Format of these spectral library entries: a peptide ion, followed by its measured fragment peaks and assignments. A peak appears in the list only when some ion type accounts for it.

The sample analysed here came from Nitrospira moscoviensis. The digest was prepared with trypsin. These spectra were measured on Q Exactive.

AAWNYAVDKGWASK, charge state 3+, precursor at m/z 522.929
115.087 557 a2
129.103 531 y1-H2O
130.087 145 y1-NH3
136.076 319 imm Y
143.082 234 b2
143.118 67 internal-AV-CO
147.113 165 y1
159.092 999 imm W
171.113 45 internal-AV
207.113 71 internal-YA-CO
216.135 49 y2-H2O
230.129 64 internal-AW-CO
234.145 178 y2
235.109 75 internal-YA
244.129 45 internal-DK
250.119 200 internal-NY-CO
258.124 79 internal-AW
278.114 127 internal-NY
301.129 147 internal-WN
305.183 107 y3
349.150 100 internal-NYA
548.282 164 y5
562.796 37 y10²⁺
676.378 101 y6
791.408 125 y7
890.475 128 y8
961.512 139 y9
1124.577 71 y10
ID confidence: almost certain, 99%

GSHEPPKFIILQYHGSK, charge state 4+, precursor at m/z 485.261
136.076 983 imm Y
147.113 999 y1
264.109 335 b3-H2O
282.121 715 b3
291.168 535 y3
411.162 844 b4
428.227 741 y4
508.216 794 b5
591.288 633 y5
702.321 470 y6-NH3
719.353 440 y6
832.435 867 y7
945.520 379 y8
ID confidence: almost certain, 99%

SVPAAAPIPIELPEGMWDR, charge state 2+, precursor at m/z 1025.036
159.091 134 imm W
159.113 92 a2
169.098 461 b2-H2O
169.133 58 internal-VP-CO
175.119 300 y1
183.150 296 internal-PI-CO
187.108 66 b2
197.129 92 internal-VP
211.145 178 internal-PI
227.103 46 internal-PE
240.135 999 internal-PAA
266.150 62 b3-H2O
282.182 56 internal-API
311.172 699 internal-PAAA
337.188 163 b4-H2O
408.225 398 b5-H2O
453.274 95 internal-IPIE
479.262 138 b6-H2O
521.309 123 internal-PAAAPI
664.290 151 y5
890.381 263 y7
1003.468 176 y8
1132.506 111 y9
1342.651 702 y11
1552.787 804 y13
1623.829 119 y14
ID confidence: highly likely, 90%

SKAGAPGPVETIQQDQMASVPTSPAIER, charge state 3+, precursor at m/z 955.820
199.108 18 b2-NH3
215.139 21 internal-TI
216.134 33 b2
244.093 48 internal-QD
257.125 20 internal-QQ
269.161 23 b3-H2O
304.162 18 y2
326.173 22 internal-PVE
328.199 47 internal-KAGA
344.193 19 b4
351.203 50 internal-PGPV
372.151 49 internal-QQD
415.231 129 b5
435.738 45 y8²⁺
454.230 19 internal-PTSPA
480.247 76 internal-PGPVE
500.212 17 internal-QQDQ
568.314 29 y5-NH3
569.310 23 b7
581.296 30 internal-PGPVET
585.338 78 y5
672.370 58 y6
765.428 32 b9
773.417 47 y7
852.463 25 y8-H2O
870.469 999 y8
894.471 40 b10
969.542 87 y9
995.519 32 b11
1056.571 209 y10
1108.603 53 b12
1127.610 173 y11
1236.663 47 b13
1258.648 62 y12
1364.717 18 b14
1479.751 23 b15
1501.728 22 y14
ID confidence: almost certain, 99%

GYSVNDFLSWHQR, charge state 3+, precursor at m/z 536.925
120.081 507 imm F
136.076 995 imm Y
158.092 53 y1-NH3
159.091 59 imm W
159.113 445 internal-SV-CO
173.129 103 internal-LS-CO
175.119 209 y1
187.108 134 internal-SV
193.098 999 a2
201.124 114 internal-LS
221.093 158 b2
230.078 166 internal-ND
290.114 76 b3-H2O
303.178 143 y2
308.124 54 b3
329.148 45 internal-VND
357.178 48 y5²⁺
377.146 151 internal-NDF
423.212 59 y3-NH3
440.237 199 y3
626.316 134 y4
713.348 445 y5
826.431 216 y6
973.497 101 y7
1088.531 66 y8
1202.571 83 y9
ID confidence: almost certain, 99%

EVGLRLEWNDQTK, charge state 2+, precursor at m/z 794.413
129.103 999 y1-H2O
130.086 634 y1-NH3
147.113 749 y1
159.092 471 imm W
201.124 462 a2
230.151 173 y2-H2O
248.160 486 y2
358.211 138 y3-H2O
359.192 246 y3-NH3
376.219 135 y3
491.246 131 y4
779.442 131 b7-H2O
780.424 113 b7-NH3
785.408 229 p-H2O²⁺
797.461 237 b7
983.534 119 b8
1097.580 111 b9
1212.604 690 b10
1340.657 137 b11
ID confidence: almost certain, 99%